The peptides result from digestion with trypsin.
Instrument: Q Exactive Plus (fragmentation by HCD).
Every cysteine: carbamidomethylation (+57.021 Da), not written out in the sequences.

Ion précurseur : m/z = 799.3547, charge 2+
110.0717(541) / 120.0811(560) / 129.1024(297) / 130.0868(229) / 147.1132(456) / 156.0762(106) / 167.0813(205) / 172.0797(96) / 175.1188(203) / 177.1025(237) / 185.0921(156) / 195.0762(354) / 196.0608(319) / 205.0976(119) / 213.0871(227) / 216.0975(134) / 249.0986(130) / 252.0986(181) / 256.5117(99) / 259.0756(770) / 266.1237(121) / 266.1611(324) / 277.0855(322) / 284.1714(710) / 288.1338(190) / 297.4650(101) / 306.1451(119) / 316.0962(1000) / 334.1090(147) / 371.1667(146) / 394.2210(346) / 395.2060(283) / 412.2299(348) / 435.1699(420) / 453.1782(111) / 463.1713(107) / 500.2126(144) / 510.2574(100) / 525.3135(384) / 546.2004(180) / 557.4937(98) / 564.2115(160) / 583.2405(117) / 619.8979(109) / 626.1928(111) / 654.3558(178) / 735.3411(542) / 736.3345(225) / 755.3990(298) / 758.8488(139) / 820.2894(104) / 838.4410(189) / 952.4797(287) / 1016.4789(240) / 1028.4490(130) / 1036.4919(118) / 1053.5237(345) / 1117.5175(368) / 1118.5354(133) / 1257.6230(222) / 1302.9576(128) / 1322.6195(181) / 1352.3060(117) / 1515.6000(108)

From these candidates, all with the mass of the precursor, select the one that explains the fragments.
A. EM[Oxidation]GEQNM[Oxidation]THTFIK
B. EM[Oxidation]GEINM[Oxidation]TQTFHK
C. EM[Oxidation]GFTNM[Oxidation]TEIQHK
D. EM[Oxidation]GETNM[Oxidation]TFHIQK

EM[Oxidation]GFTNM[Oxidation]TEIQHK, listed as C. b and y ions with a match: 3 for A, 4 for B, 10 for C and 4 for D.

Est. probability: 0.99
Marked peaks:
| m/z | ion |
|---|---|
| 316.0962 | b3-H2O |
| 259.0756 | b2-H2O |
| 284.1714 | y2 |
| 120.0811 | imm F |
| 110.0717 | imm H |
| 147.1132 | y1 |
| 525.3135 | y4 |
| 1117.5175 | y9 |
| 412.2299 | y3 |
| 394.2210 | y3-H2O |
| 1053.5237 | y9-CH4SO |
| 266.1611 | y2-H2O |
| 277.0855 | b2 |
| 755.3990 | y6 |
| 129.1024 | y1-H2O |
| 952.4797 | y8-CH4SO |
| 395.2060 | y3-NH3 |
| 1016.4789 | y8 |
| 177.1025 | int. GF-CO |
| 130.0868 | y1-NH3 |
| 213.0871 | b2-CH4SO |
| 1257.6230 | y11-CH4SO |
| 288.1338 | int. GFT-H2O |
| 838.4410 | y7-CH4SO |
| 654.3558 | y5 |
| 564.2115 | b5-H2O |
| 334.1090 | b3 |
| 216.0975 | int. TN |
| 266.1237 | int. QH |
| 205.0976 | int. GF |
| 306.1451 | int. GFT |
| 453.1782 | int. M[Oxidation]GFT |
| 463.1713 | b4-H2O |